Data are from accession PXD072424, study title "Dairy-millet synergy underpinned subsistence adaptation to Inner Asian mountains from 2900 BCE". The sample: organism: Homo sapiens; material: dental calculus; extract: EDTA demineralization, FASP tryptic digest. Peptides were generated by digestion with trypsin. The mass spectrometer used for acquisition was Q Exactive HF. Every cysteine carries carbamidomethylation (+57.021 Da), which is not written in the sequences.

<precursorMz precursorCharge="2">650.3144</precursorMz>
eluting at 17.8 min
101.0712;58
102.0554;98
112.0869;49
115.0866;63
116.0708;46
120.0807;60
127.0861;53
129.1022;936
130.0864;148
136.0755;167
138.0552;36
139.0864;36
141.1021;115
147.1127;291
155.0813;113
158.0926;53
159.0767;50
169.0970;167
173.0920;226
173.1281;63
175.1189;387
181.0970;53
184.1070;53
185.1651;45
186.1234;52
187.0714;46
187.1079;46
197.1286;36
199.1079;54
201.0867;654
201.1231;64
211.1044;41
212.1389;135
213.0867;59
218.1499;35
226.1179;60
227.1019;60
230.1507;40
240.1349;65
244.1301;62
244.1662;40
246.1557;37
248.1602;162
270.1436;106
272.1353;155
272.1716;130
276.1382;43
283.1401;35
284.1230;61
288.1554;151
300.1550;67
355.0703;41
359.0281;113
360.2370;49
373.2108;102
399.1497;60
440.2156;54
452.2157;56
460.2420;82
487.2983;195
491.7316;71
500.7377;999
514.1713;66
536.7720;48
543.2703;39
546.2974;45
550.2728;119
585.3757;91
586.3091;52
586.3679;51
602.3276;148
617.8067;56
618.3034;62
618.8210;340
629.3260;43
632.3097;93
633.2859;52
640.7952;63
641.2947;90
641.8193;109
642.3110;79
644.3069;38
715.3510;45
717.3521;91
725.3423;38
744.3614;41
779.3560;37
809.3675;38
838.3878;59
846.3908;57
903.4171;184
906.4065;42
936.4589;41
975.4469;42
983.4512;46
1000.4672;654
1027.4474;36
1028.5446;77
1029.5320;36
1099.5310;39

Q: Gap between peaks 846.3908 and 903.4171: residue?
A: The gap comes to 57.0263. The residue that fits is glycine (G), residue mass 57.0215.

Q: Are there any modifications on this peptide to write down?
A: Yep: deamidation on Q6 and deamidation on N8.

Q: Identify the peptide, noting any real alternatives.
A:
1. AEVPGQ[Deamidated]DN[Deamidated]SKPR (firm)

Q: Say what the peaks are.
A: imm. E at 102.0554 | imm. R-17 at 112.0869 | y1-17 at 158.0926 | a2 at 173.0920 | y1 at 175.1189 | b2 at 201.0867 | y2 at 272.1716 | int(PGQ[Deamidated]) at 284.1230 | b3 at 300.1550 | int(PGQ[Deamidated]D) at 399.1497 | y8(2+) at 452.2157 | y4 at 487.2983 | y9-18(2+) at 491.7316 | y9(2+) at 500.7377 | y10(2+) at 550.2728 | y5 at 602.3276 | y6 at 717.3521 | y7 at 846.3908 | y8 at 903.4171 | y9-17 at 983.4512 | y9 at 1000.4672 | y10 at 1099.5310